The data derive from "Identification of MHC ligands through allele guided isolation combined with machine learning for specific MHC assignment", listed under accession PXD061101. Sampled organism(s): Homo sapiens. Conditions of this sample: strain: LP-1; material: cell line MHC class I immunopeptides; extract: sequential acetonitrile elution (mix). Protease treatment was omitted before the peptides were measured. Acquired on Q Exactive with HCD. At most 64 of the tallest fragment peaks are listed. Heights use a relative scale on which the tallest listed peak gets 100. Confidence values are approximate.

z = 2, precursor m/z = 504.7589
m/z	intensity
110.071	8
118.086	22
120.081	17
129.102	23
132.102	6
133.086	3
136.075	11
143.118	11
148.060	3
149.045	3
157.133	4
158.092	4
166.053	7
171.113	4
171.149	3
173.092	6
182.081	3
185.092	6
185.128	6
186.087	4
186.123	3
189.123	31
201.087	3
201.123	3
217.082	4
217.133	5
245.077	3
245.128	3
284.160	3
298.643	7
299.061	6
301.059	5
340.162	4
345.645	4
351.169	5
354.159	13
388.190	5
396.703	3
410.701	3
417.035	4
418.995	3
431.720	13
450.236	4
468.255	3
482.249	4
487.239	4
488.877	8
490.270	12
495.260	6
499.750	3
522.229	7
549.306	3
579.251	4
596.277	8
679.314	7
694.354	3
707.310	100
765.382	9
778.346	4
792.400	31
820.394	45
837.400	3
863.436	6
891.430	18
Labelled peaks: 118.086 y1 +V, 189.123 y2 +A, 765.382 y7, 522.229 b4, 579.251 b5 +G, 707.310 b6 +Q, 354.159 b6²⁺, 820.394 b7 +I, 410.701 b7²⁺, 891.430 b8 +A, 171.113 y2-H2O, 345.645 b6-NH3²⁺, 679.314 a6, 792.400 a7, 863.436 a8, 157.133 internal IA-CO, 158.092 internal GQ-CO, 185.128 internal IA, 186.087 internal GQ, 136.075 Y immonium
Top candidate: SRYDGQIAV (prob. 99%)
Modified residues: none
Molecular formula: C43H69N13O15
Calculated mass: 1007.5036 Da
Explained intensity: 58%
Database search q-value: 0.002
Observed mass: 1007.503 Da
Residues the ladder does not order: S1-R2, Y3-D4